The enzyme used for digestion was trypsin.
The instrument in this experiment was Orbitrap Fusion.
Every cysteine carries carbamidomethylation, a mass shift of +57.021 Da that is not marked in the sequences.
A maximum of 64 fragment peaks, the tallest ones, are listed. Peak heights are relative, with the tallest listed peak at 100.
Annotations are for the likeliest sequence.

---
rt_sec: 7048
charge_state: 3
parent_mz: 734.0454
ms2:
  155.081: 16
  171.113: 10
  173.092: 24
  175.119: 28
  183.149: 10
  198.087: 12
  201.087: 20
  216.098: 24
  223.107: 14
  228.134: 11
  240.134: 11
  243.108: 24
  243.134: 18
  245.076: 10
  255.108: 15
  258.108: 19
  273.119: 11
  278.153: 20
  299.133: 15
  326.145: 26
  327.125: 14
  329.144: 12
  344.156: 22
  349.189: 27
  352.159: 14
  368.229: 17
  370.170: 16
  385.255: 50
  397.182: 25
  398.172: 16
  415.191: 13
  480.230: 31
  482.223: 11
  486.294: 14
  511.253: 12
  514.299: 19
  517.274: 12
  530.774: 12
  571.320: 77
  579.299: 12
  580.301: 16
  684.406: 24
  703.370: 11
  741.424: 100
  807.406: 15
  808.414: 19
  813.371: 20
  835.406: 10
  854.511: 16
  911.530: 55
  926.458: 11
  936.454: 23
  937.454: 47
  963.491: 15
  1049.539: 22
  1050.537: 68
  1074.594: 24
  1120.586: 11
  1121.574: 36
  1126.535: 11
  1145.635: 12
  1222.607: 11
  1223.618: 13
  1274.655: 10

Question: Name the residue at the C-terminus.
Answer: Arginine, R.

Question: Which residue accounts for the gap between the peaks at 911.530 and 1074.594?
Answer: The step is 163.064; tyrosine (Y) has residue mass 163.063 and matches it.

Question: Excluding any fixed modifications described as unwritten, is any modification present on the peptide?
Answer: No modifications to list.

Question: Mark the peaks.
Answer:
y1 +R 175.119
y3 +PI 385.255
y4 +E 514.299
y5 +G 571.320
y6 +L 684.406
y7 +G 741.424
y8 +L 854.511
y9 +G 911.530
y10 +Y 1074.594
y11 +A 1145.635
b2 +AE 201.087
b3 +G 258.108
b4 +A 329.144
b10 813.371
b11 +I 926.458
b13 +EA 1126.535
y3-NH3 368.229
a2 173.092
internal GL 171.113
internal AGV 228.134
internal IE 243.134

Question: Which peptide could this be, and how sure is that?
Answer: AEGAAADAGVIEAYGLGLGEPIR
Confidence: 0.99

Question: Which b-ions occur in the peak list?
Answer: b2, b3, b4, b10, b11 and b13.

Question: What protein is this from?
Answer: GTPase Der (der, Q5LR04, Ruegeria pomeroyi), residues 121 to 143.

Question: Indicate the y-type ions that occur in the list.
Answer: y1, y3, y4, y5, y6, y7, y8, y9, y10 and y11.

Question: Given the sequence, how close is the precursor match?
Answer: Calculation gives m/z 734.0463, hence an error of -1.3 ppm.